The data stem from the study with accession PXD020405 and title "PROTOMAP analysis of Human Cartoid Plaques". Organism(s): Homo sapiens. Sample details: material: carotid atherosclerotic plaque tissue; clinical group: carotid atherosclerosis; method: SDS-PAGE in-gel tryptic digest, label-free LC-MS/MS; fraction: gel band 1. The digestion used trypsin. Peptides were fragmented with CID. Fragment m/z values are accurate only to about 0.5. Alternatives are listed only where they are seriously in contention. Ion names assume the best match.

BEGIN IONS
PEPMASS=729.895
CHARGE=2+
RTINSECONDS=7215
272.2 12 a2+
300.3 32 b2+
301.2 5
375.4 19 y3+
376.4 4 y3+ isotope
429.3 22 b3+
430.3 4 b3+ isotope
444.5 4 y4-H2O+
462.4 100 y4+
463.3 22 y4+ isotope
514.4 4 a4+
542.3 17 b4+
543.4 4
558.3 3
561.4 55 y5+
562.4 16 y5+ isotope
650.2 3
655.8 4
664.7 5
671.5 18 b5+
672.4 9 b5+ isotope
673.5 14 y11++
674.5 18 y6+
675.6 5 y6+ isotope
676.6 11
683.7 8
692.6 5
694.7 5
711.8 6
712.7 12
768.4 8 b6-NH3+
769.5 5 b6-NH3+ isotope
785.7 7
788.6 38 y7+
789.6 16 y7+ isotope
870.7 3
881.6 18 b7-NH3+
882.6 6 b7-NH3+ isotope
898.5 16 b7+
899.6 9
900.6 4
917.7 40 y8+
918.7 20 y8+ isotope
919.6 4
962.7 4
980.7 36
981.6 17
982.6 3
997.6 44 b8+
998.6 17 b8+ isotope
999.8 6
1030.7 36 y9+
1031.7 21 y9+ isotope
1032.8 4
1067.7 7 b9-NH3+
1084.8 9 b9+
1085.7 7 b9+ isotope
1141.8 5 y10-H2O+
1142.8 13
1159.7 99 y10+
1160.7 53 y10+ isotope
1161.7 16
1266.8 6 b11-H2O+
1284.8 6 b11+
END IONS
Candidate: LE(cam)ELENLVSSLR, medium or (cam)-LEELENLVSSLR, very low
Same sequence; the site is what is uncertain.
Source protein: Tenascin (TNC, P24821)
Species: Homo sapiens
Measured neutral mass: 1457.775 Da